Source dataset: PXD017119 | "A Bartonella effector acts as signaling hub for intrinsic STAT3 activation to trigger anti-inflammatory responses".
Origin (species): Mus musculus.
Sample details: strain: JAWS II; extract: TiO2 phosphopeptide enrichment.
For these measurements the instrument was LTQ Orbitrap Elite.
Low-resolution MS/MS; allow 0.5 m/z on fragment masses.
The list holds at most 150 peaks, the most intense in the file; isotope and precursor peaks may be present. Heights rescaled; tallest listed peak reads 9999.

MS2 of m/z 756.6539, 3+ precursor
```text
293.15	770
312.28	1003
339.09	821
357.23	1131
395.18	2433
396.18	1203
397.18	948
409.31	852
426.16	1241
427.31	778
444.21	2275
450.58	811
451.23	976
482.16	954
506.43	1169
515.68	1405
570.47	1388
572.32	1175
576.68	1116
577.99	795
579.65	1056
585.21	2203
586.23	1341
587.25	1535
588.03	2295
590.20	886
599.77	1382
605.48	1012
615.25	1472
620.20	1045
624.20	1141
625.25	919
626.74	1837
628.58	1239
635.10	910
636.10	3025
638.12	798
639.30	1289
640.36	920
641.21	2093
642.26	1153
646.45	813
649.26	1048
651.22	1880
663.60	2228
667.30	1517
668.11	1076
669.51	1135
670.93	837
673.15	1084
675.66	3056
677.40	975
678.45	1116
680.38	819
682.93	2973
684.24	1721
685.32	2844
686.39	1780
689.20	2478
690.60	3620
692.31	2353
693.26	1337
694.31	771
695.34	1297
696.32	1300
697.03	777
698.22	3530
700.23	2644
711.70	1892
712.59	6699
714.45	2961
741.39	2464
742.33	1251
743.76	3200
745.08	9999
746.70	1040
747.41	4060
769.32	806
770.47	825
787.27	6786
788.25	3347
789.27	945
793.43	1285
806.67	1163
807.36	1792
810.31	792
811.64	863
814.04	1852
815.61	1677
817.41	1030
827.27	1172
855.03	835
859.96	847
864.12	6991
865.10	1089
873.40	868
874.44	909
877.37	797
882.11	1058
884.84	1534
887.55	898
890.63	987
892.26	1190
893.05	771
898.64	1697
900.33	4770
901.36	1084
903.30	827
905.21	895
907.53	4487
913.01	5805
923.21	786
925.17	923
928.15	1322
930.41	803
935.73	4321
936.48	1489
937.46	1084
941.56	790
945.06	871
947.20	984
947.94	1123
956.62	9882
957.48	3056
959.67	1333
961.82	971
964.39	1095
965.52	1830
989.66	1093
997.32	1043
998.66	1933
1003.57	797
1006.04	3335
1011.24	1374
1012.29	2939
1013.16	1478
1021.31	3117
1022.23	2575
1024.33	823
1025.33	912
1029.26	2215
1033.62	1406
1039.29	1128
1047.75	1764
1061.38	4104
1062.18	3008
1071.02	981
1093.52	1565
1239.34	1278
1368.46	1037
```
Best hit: KEVSPDSS[+79.9663]EAEELSDC[+57.0215]LHR
Assignment confidence: medium
Also possible: KEVSPDS[+79.9663]SEAEELSDC[+57.0215]LHR [very low]
The site of the modification is ambiguous.
Protein: Chloride channel CLIC-like protein 1 (Clcc1, Q99LI2)
Protein's organism: Mus musculus
Ion assignments (first sequence): 293.15 -> y4++, 312.28 -> y2, 357.23 -> b3, 444.21 -> b4, 585.21 -> y4, 615.25 -> y10++, 620.20 -> b11++, 636.10 -> b12-H3PO4++, 675.66 -> b12-H2O++, 700.23 -> y5, 741.39 -> b13++, 787.27 -> y6, 788.25 -> y6 isotope, 793.43 -> b15-H3PO4++, 864.12 -> y14++ or y15-H3PO4++, 900.33 -> y7, 901.36 -> y7 isotope, 907.53 -> y16-H3PO4++, 913.01 -> y15++, 941.56 -> b9-H3PO4, 956.62 -> y16++, 1006.04 -> y17++, 1021.31 -> y18-H3PO4++ or b9-H2O, 1039.29 -> b9, 1239.34 -> b11, 1368.46 -> b12